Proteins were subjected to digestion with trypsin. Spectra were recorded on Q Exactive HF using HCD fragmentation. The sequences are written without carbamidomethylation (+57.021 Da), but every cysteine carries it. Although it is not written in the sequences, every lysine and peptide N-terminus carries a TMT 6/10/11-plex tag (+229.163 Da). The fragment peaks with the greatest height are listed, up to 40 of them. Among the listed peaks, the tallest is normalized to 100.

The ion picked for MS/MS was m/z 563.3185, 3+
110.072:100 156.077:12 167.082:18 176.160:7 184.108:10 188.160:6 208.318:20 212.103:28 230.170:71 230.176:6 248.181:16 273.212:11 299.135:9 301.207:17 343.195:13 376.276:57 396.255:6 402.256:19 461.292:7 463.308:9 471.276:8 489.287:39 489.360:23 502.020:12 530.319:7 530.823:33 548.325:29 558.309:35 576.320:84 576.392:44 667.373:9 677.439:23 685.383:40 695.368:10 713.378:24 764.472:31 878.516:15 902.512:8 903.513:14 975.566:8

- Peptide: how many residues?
  12 residues in total.

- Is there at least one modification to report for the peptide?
  Negative.

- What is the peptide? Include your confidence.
  ATSSHPNSTSLK [0.99]

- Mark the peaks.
  Imm-H (110.072) | int. PN-28 (184.108) | int. PN (212.103) | whole tag (230.170) | a1 (273.212) | int. PNS (299.135) | b1 (301.207) | y1 (376.276) | b2 (402.256) | a3 (461.292) | b3-18 (471.276) | b3 (489.287) | y2 (489.360) | a4 (548.325) | b4-18 (558.309) | b4 (576.320) | y3 (576.392) | y4 (677.439) | a5 (685.383) | b5-18 (695.368) | b5 (713.378) | y5 (764.472) | y6 (878.516) | y7 (975.566)

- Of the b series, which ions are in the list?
  b1, b2, b3, b4 and b5.

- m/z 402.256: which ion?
  The peak at m/z 402.256 is b2: the first 2 residues (AT), charge 1+.

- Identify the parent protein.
  E3 ubiquitin/ISG15 ligase TRIM25 (TRIM25, Q14258), residues 426 to 437.